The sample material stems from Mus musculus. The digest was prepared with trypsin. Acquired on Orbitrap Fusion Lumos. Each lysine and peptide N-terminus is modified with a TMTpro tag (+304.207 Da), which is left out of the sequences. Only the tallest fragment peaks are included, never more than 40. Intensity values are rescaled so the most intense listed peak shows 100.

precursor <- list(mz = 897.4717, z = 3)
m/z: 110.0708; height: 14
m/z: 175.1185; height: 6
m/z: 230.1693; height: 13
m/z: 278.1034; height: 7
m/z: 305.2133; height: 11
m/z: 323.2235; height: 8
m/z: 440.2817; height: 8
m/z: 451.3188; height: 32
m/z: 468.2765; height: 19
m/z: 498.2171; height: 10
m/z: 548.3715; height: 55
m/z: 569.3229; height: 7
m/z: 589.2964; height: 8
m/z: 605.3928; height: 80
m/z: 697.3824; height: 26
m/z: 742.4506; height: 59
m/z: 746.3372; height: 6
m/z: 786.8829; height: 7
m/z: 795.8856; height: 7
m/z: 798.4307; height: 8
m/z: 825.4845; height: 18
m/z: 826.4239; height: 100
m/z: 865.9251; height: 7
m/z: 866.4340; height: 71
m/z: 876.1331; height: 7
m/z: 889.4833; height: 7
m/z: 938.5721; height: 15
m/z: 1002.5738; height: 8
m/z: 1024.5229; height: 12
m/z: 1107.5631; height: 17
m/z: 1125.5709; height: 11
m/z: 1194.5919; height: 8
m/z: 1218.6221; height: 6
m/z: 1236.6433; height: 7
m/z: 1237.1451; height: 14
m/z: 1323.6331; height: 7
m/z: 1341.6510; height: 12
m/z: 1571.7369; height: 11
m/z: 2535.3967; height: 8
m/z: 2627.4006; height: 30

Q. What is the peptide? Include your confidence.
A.
- YTGAEPTTSEFTVLM(ox)HGPK (99%)

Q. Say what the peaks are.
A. H immonium = 110.07 | cleaved tag = 305.21 | a1 = 440.28 | y1 = 451.32 | b1 = 468.28 | y2 = 548.37 | b2 = 569.32 | y3 = 605.39 | b4 = 697.38 | y4 = 742.45 | a5 = 798.43 | y5-CH4SO = 825.48 | b5 = 826.42 | prec-CH4SO^3 = 876.13 | y5 = 889.48 | y6-CH4SO = 938.57 | y6 = 1002.57 | b7 = 1024.52 | b8-H2O = 1107.56 | b8 = 1125.57 | b9-H2O = 1194.59 | b10-H2O = 1323.63 | b10 = 1341.65 | b12-H2O = 1571.74